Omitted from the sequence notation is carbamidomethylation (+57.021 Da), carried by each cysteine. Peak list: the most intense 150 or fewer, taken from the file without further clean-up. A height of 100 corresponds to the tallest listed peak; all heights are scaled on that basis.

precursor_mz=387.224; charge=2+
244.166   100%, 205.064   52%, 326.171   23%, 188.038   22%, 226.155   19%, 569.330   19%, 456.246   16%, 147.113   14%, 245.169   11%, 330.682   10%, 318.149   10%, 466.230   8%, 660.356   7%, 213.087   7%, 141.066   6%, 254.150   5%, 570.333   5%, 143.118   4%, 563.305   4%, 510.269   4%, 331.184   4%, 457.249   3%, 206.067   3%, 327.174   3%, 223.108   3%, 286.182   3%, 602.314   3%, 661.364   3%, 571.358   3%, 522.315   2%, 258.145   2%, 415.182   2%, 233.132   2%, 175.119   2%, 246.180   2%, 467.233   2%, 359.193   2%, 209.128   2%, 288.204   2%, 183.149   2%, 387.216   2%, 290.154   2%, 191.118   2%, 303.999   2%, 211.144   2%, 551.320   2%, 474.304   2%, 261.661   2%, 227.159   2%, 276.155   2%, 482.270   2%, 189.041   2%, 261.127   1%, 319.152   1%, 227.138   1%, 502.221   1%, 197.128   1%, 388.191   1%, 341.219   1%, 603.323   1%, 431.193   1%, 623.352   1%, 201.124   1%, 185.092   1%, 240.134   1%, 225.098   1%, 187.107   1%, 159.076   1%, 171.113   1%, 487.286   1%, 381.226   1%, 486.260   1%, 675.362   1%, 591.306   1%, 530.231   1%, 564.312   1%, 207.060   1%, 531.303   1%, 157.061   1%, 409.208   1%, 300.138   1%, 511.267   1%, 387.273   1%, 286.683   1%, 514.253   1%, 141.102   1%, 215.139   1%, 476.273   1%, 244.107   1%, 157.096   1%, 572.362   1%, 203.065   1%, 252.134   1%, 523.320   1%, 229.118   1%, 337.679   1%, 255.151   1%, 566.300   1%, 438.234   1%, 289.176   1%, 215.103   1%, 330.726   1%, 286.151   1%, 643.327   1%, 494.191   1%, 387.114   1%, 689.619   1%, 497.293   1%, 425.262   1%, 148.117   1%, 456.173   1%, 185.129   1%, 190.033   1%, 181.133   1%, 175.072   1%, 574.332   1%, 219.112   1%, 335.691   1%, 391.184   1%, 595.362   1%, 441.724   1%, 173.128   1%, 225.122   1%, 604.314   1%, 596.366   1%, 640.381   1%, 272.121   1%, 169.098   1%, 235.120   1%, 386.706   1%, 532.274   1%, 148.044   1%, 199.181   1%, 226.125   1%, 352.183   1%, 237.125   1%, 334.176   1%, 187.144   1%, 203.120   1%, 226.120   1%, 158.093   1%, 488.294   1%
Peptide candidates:
1. LPSTEVK [high, 85%]
Molecular formula: C34H60N8O12; Matched intensity: 11%; Cleavages seen: 5 of 6; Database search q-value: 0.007; Protein: Nuclear factor NF-kappa-B p100 subunit (NFKB2, A7MBB7); Taxon: Bos taurus; Order taken from the database: T4-E5
Marked peaks:
147.113  y1
246.180  y2
476.273  y4
563.305  y5
660.356  y6
330.682  y6++
211.144  b2
643.327  y6-NH3
183.149  a2
148.117  y1 iso1
331.184  y6++ iso1
564.312  y5 iso1
661.364  y6 iso1

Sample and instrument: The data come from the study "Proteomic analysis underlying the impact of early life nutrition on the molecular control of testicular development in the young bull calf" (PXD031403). Derived from Bos taurus. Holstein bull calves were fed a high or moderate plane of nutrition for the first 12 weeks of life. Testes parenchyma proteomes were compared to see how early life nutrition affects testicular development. The sample: material: testes parenchyma. The digest was prepared with trypsin. Mass spectrometer: Q Exactive. Fragmentation method: HCD.